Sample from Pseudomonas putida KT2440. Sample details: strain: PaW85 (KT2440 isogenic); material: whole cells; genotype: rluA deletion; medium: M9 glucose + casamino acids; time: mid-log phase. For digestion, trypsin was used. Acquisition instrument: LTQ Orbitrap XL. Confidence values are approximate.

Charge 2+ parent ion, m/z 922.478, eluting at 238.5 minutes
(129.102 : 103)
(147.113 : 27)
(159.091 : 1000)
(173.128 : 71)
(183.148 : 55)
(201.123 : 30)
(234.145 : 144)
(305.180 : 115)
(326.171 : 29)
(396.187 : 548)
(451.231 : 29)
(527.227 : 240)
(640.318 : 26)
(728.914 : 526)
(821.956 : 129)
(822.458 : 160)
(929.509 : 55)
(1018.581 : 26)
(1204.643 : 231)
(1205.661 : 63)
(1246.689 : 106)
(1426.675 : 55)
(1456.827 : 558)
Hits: {"(-17.03)-QQVGMIFQHFNLLASK": "confident"}
Modified residues: cyclisation to pyroglutamate on the N-terminus
Molecular formula: C85H130N22O22S
Theoretical neutral mass: 1842.9451 Da
Matched intensity: 36%
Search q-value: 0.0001
Species: Pseudomonas putida
Measured neutral mass: 1842.941 Da
Residues the ladder does not order: Q1-G4, F7-Q8, H9-L12
Annotation:
396.187 → b4
527.227 → b5
1204.643 → y10
234.145 → y2
305.180 → y3
129.102 → y1-H2O
929.509 → y8
1426.675 → b12
147.113 → y1
640.318 → b6